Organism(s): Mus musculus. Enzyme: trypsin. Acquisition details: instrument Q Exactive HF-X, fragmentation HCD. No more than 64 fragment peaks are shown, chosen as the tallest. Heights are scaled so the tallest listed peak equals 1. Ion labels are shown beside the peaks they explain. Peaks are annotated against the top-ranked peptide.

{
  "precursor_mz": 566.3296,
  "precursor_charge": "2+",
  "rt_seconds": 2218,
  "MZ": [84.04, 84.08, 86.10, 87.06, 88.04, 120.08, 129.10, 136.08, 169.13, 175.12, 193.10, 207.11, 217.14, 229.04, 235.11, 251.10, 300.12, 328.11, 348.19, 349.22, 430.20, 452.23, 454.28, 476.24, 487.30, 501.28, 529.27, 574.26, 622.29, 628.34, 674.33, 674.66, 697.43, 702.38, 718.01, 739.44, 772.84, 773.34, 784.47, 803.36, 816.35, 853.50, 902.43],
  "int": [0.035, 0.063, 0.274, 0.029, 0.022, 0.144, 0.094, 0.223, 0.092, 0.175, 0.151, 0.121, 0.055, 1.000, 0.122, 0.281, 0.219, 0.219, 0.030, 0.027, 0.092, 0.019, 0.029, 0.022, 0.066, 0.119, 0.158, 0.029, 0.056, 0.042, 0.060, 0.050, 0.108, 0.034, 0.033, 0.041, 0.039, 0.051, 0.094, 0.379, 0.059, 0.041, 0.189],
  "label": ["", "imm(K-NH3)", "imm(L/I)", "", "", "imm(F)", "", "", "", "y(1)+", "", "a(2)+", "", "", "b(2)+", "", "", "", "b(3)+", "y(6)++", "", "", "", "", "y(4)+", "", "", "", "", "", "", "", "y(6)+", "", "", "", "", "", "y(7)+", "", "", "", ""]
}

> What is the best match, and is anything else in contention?
#1 SFISPIPSKR | high
Another precursor seems to contribute: RSEGVVSGEDYEEVDRYNR [z=4] - 430.20 = b(4)+; 452.23 = y(3)+; 529.27 = b(5)+; 628.34 = b(6)+